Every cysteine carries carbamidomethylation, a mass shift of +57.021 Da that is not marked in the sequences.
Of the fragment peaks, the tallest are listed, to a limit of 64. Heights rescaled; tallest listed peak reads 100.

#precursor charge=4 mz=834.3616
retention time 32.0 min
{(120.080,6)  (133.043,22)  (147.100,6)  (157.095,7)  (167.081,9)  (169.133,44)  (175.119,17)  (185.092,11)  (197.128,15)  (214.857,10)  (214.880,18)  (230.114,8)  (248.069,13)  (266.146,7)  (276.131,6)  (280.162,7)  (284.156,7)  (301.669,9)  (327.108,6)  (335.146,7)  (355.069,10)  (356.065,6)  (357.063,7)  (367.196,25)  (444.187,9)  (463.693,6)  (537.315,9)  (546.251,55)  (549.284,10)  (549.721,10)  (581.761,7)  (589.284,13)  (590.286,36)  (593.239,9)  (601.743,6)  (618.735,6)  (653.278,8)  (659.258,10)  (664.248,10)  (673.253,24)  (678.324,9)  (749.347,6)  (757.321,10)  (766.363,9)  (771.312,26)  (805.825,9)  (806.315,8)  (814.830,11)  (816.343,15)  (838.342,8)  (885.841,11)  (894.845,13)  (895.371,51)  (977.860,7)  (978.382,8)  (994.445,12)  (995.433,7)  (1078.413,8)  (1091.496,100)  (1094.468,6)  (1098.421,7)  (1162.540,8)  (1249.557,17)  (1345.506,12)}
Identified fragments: 133.043 (imm C(cam)), 157.095 (int VG), 167.081 (int PS-H2O), 169.133 (int PV-CO), 175.119 (y1), 185.092 (int PS), 197.128 (int PV), 248.069 (int SC), 335.146 (y2), 444.187 (int SCPV), 463.693 (b7 2+), 546.251 (y9 2+), 549.284 (y4), 549.721 (b9 2+), 581.761 (y10 2+), 593.239 (b10 2+), 653.278 (b5), 664.248 (b11-H2O 2+), 673.253 (b11 2+), 678.324 (y5), 749.347 (b6-NH3), 766.363 (b6), 771.312 (b13 2+), 805.825 (b14-H2O 2+), 806.315 (b14-NH3 2+), 814.830 (b14 2+), 838.342 (y6), 885.841 (b15-H2O 2+), 894.845 (b15 2+), 895.371 (y7), 978.382 (b17-NH3 2+), 994.445 (y8), 1091.496 (y9), 1098.421 (b9), 1162.540 (y10), 1249.557 (y11), 1345.506 (b11)
Candidate peptides: {"HSHYQLCGDSCPVSCPSLSAPVGCETICR": "confident, 99%"}
Chemical formula: C135H212N42O47S5; Monoisotopic mass: 3333.4094 Da; Matched intensity: 70%; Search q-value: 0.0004; Measured neutral mass: 3333.417 Da; Specificity: one end was not made by the enzyme

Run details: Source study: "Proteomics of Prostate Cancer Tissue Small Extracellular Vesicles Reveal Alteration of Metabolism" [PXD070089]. Species: Mus musculus. Sample conditions: material: prostate tissue small extracellular vesicles; extract: ultracentrifugation with iodixanol density cushion. For digestion, trypsin was used. Mass spectrometer: Q Exactive HF. Fragmentation method: HCD.